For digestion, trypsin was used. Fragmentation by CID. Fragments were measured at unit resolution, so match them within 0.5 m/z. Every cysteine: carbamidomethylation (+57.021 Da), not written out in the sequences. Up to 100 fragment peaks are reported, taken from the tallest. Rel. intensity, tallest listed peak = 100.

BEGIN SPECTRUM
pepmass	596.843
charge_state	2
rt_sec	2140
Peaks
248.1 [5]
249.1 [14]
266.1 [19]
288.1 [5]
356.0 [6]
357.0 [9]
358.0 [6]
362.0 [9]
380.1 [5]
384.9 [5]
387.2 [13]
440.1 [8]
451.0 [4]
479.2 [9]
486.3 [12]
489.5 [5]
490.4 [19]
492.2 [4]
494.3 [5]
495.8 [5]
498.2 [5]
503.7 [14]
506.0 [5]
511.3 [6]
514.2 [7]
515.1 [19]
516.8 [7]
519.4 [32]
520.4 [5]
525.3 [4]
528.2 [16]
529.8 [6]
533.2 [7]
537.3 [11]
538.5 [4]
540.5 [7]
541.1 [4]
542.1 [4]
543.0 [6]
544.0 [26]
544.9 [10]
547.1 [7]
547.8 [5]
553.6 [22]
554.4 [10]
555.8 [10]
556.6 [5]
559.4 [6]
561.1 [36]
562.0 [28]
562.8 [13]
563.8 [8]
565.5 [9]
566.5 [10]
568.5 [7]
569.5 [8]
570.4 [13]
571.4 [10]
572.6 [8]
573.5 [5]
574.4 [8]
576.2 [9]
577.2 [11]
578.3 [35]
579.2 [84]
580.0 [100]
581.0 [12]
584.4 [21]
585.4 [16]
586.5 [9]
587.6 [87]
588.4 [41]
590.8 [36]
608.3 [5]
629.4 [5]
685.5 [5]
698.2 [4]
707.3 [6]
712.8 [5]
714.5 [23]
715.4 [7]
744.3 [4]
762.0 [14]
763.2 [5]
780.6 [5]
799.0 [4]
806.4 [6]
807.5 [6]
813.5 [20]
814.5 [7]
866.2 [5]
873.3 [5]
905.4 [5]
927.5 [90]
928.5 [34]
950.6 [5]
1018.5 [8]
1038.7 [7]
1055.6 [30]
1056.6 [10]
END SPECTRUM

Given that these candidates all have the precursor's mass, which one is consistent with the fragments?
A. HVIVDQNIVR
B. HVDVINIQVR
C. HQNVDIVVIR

C: HQNVDIVVIR. The b and y ion matches total 9 for A, 8 for B and 16 for C.

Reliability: 0.99
Peak labels: 288.1 (y2), 387.2 (y3), 486.3 (y4), 714.5 (y6), 813.5 (y7), 927.5 (y8), 1055.6 (y9), 528.2 (y9(2+)), 266.1 (b2), 380.1 (b3), 479.2 (b4), 707.3 (b6), 806.4 (b7), 905.4 (b8), 1018.5 (b9), 519.4 (y9-H2O(2+)), 248.1 (b2-H2O), 249.1 (b2-NH3), 576.2 (b5-H2O), 577.2 (b5-NH3), 587.6 (precursor-H2O(2+)), 715.4 (y6 isotope), 814.5 (y7 isotope), 928.5 (y8 isotope), 1056.6 (y9 isotope)